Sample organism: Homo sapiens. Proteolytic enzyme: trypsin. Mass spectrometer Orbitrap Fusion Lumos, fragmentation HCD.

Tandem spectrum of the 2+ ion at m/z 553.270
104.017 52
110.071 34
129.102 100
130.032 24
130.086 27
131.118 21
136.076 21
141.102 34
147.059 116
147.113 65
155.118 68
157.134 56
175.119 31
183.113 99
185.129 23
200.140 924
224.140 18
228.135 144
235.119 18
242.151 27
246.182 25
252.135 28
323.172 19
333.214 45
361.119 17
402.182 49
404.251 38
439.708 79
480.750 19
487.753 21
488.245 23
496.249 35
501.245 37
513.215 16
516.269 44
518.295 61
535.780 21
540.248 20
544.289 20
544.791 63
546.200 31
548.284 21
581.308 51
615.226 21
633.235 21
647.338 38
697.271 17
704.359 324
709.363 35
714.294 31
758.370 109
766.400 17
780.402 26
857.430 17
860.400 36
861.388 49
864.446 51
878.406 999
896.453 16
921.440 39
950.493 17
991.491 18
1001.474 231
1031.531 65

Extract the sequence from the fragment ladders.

For precursor m/z 553.270 and charge 2+: neutral mass 1104.525 Da.

y series, reading in from the C-terminus, initial value water plus a proton (19.018):
y1 147.113: +128.095 = K
y2 246.182: +99.069 = V
y3 333.214: +87.032 = S
y4 404.251: +71.037 = A
y5 518.295: +114.044 = N
y6 647.338: +129.043 = E
y7 704.359: +57.021 = G
y(n) 878.406: +174.047 = maybe S + S
y(n) 991.491: +113.085 = L/I
What remains between the final y ion and the whole peptide (MH+)? 114.04 = N

We read the b series from the N-terminus, starting from a proton (1.007):
b2 228.135: +227.128 = a gap consistent with A + R, or L/I + N, or Q + V
b(n) 402.182: +174.047 = maybe S + S

That gives NL<174.047>GENASVK; these steps do not settle the rest. Read L as L or I.

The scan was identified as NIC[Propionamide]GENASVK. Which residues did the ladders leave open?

Gap 174.047 -> C[Propionamide] (174.046)
Peptide mass: 1104.523 Da (calculated).

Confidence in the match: 0.90
Annotated peaks: y1+ 147.11, y2+ 246.18, y3+ 333.21, y4+ 404.25, y5+ 518.30, y6+ 647.34, y7+ 704.36, y8+ 878.41, y8++ 439.71, y9+ 991.49, y9++ 496.25, b2+ 228.14, b3+ 402.18, y1-H2O+ 129.10, y1-NH3+ 130.09, y8-H2O+ 860.40, y8-NH3+ 861.39, a2+ 200.14, internal C[Propionamide]GE 361.12